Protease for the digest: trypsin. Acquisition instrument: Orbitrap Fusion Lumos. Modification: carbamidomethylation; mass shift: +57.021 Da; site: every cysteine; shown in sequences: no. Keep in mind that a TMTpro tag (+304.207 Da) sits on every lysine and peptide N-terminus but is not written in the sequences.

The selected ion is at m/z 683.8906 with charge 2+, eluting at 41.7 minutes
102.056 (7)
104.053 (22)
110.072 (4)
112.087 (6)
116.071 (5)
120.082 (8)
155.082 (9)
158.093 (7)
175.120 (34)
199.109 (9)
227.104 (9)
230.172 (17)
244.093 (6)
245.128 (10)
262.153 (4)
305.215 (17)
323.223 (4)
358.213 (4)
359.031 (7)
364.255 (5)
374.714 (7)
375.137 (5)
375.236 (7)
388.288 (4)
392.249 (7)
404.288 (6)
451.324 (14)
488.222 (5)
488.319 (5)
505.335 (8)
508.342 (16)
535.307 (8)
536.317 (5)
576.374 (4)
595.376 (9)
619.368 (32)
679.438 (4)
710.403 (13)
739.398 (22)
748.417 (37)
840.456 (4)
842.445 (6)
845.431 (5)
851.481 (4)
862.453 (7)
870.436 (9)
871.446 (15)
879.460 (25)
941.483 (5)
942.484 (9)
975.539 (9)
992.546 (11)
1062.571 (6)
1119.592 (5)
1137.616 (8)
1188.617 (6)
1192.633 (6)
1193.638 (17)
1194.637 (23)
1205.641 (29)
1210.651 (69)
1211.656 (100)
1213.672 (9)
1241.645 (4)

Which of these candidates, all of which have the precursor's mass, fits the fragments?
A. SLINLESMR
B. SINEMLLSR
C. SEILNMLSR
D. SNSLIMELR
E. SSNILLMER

Candidate B. How many b and y ions does each candidate match? 6 for A, 13 for B, 7 for C, 4 for D and 4 for E.

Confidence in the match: confident
Ion assignments:
102.056 immonium E
104.053 immonium M
112.087 immonium R-NH3
158.093 y1-NH3
175.120 y1
245.128 y2-NH3
262.153 y2
305.215 whole tag
358.213 y3-NH3
364.255 a1
375.137 NEM internal
375.236 y3
392.249 b1
488.222 INEM internal
488.319 y4
505.335 b2
619.368 b3
748.417 b4
845.431 y7-NH3
862.453 y7
879.460 b5
975.539 y8
992.546 b6
1192.633 b8